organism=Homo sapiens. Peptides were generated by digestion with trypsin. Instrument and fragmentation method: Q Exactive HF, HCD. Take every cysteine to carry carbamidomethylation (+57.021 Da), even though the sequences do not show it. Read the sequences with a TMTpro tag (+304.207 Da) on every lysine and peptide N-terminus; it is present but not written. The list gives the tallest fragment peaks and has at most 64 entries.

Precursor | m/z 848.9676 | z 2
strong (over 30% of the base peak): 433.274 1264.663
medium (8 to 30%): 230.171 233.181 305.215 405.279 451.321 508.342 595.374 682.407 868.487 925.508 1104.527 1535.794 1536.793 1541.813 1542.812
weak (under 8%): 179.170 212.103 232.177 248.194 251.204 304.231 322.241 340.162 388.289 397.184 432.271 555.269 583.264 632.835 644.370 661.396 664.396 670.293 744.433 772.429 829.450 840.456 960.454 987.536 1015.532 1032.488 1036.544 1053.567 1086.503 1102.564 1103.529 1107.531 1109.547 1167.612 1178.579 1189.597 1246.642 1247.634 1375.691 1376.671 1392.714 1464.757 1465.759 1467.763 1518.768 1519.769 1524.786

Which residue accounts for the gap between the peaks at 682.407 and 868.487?
The observed gap, 186.080, agrees with the residue mass of tryptophan (W), 186.079.

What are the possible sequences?
QPNQGWSSGK [high, 99%]

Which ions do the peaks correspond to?
212.103: internal PN
305.215: intact tag
340.162: internal PNQ
397.184: internal PNQG
405.279: a1
433.274: b1
451.321: y1
508.342: y2
583.264: internal PNQGW
595.374: y3
632.835: y9++
644.370: b3
664.396: y4-H2O
670.293: internal PNQGWS
682.407: y4
744.433: a4
772.429: b4
829.450: b5
840.456: prec-NH3++
868.487: y5
925.508: y6
987.536: a6
1015.532: b6
1036.544: y7-NH3
1053.567: y7
1102.564: b7
1167.612: y8
1189.597: b8
1246.642: y9-H2O
1247.634: y9-NH3
1264.663: y9

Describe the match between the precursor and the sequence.
The calculated value is m/z 848.9668, and the resulting error is +1.0 ppm.